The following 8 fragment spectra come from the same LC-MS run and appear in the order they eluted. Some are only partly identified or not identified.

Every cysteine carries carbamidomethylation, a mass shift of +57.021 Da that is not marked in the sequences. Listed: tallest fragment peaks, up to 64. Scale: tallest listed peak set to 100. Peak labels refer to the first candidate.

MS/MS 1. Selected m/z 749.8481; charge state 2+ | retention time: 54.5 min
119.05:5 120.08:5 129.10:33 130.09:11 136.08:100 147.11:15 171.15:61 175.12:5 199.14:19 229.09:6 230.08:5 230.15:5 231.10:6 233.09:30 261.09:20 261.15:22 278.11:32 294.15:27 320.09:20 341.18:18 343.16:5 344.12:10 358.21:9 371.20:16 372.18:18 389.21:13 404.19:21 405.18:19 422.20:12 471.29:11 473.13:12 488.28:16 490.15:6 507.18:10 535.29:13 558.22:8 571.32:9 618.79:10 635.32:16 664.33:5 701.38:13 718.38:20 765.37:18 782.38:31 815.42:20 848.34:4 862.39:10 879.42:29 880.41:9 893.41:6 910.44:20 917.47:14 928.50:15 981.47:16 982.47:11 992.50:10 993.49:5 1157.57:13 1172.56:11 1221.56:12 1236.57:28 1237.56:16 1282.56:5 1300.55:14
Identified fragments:
mz,ion
147.11,y1 +K
294.15,y2 +M(+15.99)
422.20,y3 +Q
535.29,y4 +I
664.33,y5 +E
765.37,y6 +T
879.42,y7 +N
992.50,y8 +L
1221.56,y10 +ND
278.11,b2 +YN
507.18,b4 +ND
129.10,y1-H2O
130.09,y1-NH3
230.15,y2-CH4SO
358.21,y3-CH4SO
404.19,y3-H2O
405.18,y3-NH3
471.29,y4-CH4SO
701.38,y6-CH4SO
815.42,y7-CH4SO
862.39,y7-NH3
928.50,y8-CH4SO
1157.57,y10-CH4SO
261.09,b2-NH3
490.15,b4-NH3
343.16,internal NDL
344.12,internal NND
136.08,imm. Y
Proposed peptides:
1) YNNDLNTEIQM(+15.99)K, probability 0.99
Matched intensity: 49%
Observed mass: 1497.682 Da
Order taken from the database: Y1-N2, N3-D4

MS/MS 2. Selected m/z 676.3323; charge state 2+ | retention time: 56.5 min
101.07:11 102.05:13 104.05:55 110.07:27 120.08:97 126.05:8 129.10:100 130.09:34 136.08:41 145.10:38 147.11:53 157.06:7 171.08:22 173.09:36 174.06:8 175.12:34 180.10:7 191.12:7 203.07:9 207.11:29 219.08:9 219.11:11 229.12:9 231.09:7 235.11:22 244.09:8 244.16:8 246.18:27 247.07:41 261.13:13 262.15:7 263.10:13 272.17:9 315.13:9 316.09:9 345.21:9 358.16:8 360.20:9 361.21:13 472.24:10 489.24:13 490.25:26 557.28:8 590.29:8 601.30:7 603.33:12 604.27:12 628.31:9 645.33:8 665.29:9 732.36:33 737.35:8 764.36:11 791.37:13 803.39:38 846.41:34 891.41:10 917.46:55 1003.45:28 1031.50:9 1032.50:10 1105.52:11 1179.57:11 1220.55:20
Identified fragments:
mz,ion
175.12,y1 +R
360.20,y3 +GQ
489.24,y4 +E
604.27,y5 +D
732.36,y6 +K
803.39,y7 +A
1031.50,y9 +DL
173.09,b2 +TA
601.30,b6-H2O
145.10,a2
315.13,internal EGQ
101.07,imm. Q
102.05,imm. E
120.08,imm. F
1032.50,y9 M+1
Proposed peptides:
1) TAFDLAKDEGQR isolated at M+1, probability 0.90
Matched intensity: 29%
Observed mass: 1350.650 Da (M+1 peak)
Order taken from the database: T1-A2, D4-L5, G10-Q11

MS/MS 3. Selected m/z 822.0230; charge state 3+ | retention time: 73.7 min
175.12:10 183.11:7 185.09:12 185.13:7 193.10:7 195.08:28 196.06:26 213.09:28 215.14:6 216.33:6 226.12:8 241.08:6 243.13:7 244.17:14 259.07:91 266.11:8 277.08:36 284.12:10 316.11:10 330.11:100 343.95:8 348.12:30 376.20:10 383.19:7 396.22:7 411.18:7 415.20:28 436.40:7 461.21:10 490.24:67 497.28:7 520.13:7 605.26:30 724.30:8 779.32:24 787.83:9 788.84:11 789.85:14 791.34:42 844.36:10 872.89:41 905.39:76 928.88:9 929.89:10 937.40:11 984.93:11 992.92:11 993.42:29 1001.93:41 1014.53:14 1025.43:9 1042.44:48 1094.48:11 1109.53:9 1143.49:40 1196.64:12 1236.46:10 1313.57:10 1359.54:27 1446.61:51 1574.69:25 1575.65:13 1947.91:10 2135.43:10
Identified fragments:
mz,ion
175.12,y1 +R
376.20,y3 +SN
490.24,y4 +N
605.26,y5 +D
791.34,y6 +W
905.39,y7 +N
1042.44,y8 +H
1143.49,y9 +T
1359.54,y11 +SE
1446.61,y12 +S
787.83,y13 2+ +Q
844.36,y14 2+ +L
872.89,y15 2+ +G
937.40,y16 2+ +E
1001.93,y17 2+ +E
277.08,b2 +EM(+15.99)
348.12,b3 +A
461.21,b4 +I
929.89,b16 2+
1025.43,y8-NH3
779.32,y13-NH3 2+
928.88,y16-NH3 2+
992.92,y17-H2O 2+
993.42,y17-NH3 2+
213.09,b2-CH4SO
259.07,b2-H2O
284.12,b3-CH4SO
330.11,b3-H2O
185.13,internal AI
215.14,internal IE-CO
243.13,internal IE
316.11,internal EEG
Proposed peptides:
1) EM(+15.99)AIEEGLQSSETHNWDNSNR isolated at M+1, probability 0.99
Matched intensity: 72%
Observed mass: 2463.047 Da (M+1 peak)
Order taken from the database: E1-M2, S11-E12, S19-N20

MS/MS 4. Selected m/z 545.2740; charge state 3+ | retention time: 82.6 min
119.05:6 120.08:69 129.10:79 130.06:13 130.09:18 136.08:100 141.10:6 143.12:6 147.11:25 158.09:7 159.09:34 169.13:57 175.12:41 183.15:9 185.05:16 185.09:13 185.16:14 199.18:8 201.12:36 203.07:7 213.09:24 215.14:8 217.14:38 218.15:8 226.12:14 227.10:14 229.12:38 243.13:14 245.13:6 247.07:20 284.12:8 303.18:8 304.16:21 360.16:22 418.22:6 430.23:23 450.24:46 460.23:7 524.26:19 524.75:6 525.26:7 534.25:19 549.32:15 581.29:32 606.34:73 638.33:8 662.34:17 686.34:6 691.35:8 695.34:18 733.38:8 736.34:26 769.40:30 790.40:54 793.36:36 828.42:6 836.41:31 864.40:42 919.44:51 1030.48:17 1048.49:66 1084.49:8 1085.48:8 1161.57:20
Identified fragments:
mz,ion
175.12,y1 +R
303.18,y3 +AG
450.24,y4 +F
549.32,y5 +V
606.34,y6 +G
769.40,y7 +Y
524.26,b4
736.34,b6 +PD
793.36,b7 +G
864.40,b8 +A
1084.49,b10 +YG
158.09,y1-NH3
360.16,b6-NH3 2+
836.41,a8
120.08,imm. F
136.08,imm. Y
1085.48,b10 M+1
Proposed peptides:
1) RFYGPDGAYGVFAGR isolated at M+1, probability 0.90
Matched intensity: 38%
Observed mass: 1632.800 Da (M+1 peak)
Order taken from the database: R1-G4, P5-D6, A13-G14

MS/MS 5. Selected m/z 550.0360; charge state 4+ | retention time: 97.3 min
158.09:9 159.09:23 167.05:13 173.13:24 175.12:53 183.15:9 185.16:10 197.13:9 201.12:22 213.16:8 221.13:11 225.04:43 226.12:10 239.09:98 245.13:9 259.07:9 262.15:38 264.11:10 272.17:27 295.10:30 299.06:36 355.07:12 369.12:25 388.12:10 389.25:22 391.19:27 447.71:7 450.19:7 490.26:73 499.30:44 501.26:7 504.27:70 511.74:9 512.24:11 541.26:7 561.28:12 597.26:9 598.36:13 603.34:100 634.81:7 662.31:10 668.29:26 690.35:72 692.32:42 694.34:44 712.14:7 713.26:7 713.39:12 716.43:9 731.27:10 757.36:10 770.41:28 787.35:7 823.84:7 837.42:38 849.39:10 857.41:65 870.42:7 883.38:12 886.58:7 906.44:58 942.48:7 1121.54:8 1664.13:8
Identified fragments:
mz,ion
175.12,y1 +R
262.15,y2 +S
391.19,y3 +E
490.26,y4 +V
603.34,y5 +L
716.43,y6 +L
501.26,b4
511.74,b9 2+
1121.54,b10 +V
561.28,b10 2+
634.81,b11 2+ +F
692.32,b12 2+ +D
158.09,y1-NH3
245.13,y2-NH3
694.34,y12-NH3 2+
226.12,b2-H2O
512.24,b9 2+ M+1
Proposed peptides:
1) KDEKPPPDDVFDPLLVESR isolated at M+1, probability 0.99
Matched intensity: 31%
Observed mass: 2196.115 Da (M+1 peak)
Order taken from the database: K1-K4, P5-D9

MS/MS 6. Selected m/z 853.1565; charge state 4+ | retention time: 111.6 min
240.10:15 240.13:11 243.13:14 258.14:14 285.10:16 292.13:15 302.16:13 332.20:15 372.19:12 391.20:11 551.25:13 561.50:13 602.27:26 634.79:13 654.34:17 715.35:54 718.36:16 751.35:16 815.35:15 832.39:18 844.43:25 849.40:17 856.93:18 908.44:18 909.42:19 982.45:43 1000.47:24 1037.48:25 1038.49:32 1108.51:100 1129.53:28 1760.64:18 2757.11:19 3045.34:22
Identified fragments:
mz,ion
908.44,y7
1037.48,y8 +E
1108.51,y9 +A
654.34,y11 2+ +AK
285.10,b2 +HM(+15.99)
602.27,b5 +VAF
715.35,b6 +I
551.25,b9 2+ +EQE
258.14,y2-H2O
634.79,b11-H2O 2+
332.20,internal AFI
372.19,internal NEK
1038.49,y8 M+1
Proposed peptides:
1) HM(+15.99)VAFIEQEANEKAEEIDAKAEEEFNIEK isolated at M+2, probability 0.85
Matched intensity: 48%
Observed mass: 3408.597 Da (M+2 peak)
Order taken from the database: H1-M2, V3-F5, E7-E9, A10-D18, A19-K20, E23-K29

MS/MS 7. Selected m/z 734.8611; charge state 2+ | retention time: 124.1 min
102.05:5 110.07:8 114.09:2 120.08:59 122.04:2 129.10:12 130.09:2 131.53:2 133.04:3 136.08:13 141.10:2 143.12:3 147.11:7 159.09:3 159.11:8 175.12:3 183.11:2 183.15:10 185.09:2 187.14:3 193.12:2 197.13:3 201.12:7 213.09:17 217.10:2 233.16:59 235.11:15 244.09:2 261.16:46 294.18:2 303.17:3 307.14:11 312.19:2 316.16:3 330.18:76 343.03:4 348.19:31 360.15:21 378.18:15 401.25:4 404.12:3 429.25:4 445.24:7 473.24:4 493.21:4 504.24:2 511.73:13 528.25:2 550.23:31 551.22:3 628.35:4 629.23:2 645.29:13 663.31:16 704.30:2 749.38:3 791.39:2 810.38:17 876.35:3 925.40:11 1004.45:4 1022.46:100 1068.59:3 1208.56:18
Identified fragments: -
Proposed peptides: no reliable match
Observed mass: 1467.708 Da

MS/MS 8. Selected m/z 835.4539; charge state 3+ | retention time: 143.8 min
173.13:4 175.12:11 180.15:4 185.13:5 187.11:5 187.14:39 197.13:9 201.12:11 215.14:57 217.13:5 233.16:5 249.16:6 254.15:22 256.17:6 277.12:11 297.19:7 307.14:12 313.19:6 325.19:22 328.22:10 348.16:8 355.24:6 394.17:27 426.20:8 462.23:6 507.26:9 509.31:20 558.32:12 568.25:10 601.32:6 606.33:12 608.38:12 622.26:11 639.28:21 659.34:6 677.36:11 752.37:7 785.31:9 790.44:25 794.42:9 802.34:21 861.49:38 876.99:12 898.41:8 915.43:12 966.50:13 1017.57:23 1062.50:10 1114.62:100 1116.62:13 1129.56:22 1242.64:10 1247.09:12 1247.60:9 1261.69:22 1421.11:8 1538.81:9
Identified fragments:
mz,ion
307.14,y2 +CK
394.17,y3 +S
507.26,y4 +I
606.33,y5 +V
677.36,y6 +A
790.44,y7 +L
861.49,y8 +A
1017.57,y10 +GV
1114.62,y11 +P
1261.69,y12 +F
215.14,b2 +TL
328.22,b3 +I
966.50,b10
1129.56,b11 +Y
1242.64,b12 +I
197.13,b2-H2O
187.14,a2
173.13,internal IS-CO
185.13,internal AL
201.12,internal IS
254.15,internal PGV
256.17,internal ALA
325.19,internal PGVA
462.23,internal NAYI
509.31,internal PGVALA
568.25,internal PGQGNN
Proposed peptides:
1) TLIPGQGNNAYIFPGVALAVISCK isolated at M+1, probability 0.99
Matched intensity: 65%
Observed mass: 2503.340 Da (M+1 peak)
Order taken from the database: T1-L2, P4-A10, G15-V16, C23-K24

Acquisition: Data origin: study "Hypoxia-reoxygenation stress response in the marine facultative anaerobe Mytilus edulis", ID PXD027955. Organism(s): Mytilus edulis. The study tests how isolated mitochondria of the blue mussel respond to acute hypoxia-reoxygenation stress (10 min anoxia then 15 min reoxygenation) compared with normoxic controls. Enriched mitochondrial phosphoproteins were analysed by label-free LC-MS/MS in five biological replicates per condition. Experimental condition: material: digestive gland mitochondria; extract: phosphoprotein enrichment; treatment: normoxic control. Digest: trypsin. Recorded on Q Exactive.